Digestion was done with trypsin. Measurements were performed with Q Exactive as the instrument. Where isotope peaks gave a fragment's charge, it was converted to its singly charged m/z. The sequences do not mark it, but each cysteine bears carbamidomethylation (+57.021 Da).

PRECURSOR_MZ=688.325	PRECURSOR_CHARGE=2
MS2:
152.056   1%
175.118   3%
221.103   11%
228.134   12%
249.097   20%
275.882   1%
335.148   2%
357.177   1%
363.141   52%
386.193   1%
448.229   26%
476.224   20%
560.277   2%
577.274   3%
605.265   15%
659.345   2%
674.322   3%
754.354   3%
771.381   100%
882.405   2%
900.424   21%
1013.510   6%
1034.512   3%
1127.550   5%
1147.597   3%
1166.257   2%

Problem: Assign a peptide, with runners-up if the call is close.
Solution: [Gln->pyro-Glu]-QHNIEPPLCER - 99%

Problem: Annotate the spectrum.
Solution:
175.12  y1
221.10  a2
228.13  int(NI)
249.10  b2
335.15  a3
357.18  int(NIE)
363.14  b3
386.19  y6^2
448.23  a4
476.22  b4
577.27  y4
605.27  b5
674.32  y5
754.35  y6-NH3
771.38  y6
882.41  y7-H2O
900.42  y7
1013.51  y8
1127.55  y9

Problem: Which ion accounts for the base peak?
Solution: Assignment for m/z 771.381: y6, i.e. the last 6 residues (PPLCER), charge 1+.

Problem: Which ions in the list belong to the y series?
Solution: y1, y4, y5, y6, y7, y8 and y9.